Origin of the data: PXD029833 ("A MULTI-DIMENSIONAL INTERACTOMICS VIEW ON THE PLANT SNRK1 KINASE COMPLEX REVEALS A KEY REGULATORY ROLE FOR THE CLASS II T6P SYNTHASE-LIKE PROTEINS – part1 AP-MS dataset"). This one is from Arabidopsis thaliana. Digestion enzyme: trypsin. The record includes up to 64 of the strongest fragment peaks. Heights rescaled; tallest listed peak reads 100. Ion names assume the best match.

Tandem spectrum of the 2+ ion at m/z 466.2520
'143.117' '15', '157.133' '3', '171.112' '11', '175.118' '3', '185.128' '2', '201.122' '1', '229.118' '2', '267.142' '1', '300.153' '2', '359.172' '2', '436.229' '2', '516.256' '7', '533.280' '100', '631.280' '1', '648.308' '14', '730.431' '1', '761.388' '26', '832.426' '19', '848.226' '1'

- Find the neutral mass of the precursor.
  930.489 Da, calculated as (m/z − 1.00728) × 2.

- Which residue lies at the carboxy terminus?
  Residue: arginine (R).

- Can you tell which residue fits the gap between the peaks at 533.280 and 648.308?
  A gap of 115.028 fits aspartate (D), residue mass 115.027.

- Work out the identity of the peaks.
  - 175.118: y1 +R
- 436.229: y3 +NF
- 533.280: y4 +P
- 267.142: y4++
- 648.308: y5 +D
- 761.388: y6 +L
- 832.426: y7 +A
- 171.112: b2 +VA
- 516.256: y4-NH3
- 631.280: y5-NH3
- 143.117: a2
- 157.133: int AL-CO
- 185.128: int AL
- 201.122: int LD-CO
- 229.118: int LD
- 300.153: int ALD
- 359.172: int PNF

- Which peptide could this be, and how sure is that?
  VALDPNFR (99%)

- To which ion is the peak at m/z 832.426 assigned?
  The signal at m/z 832.426 corresponds to y7, namely the last 7 residues (ALDPNFR), charge 1+.

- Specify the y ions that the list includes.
  y1, y3, y4, y5, y6 and y7.

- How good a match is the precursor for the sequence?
  Calculation gives m/z 466.2534, hence an error of -3.1 ppm.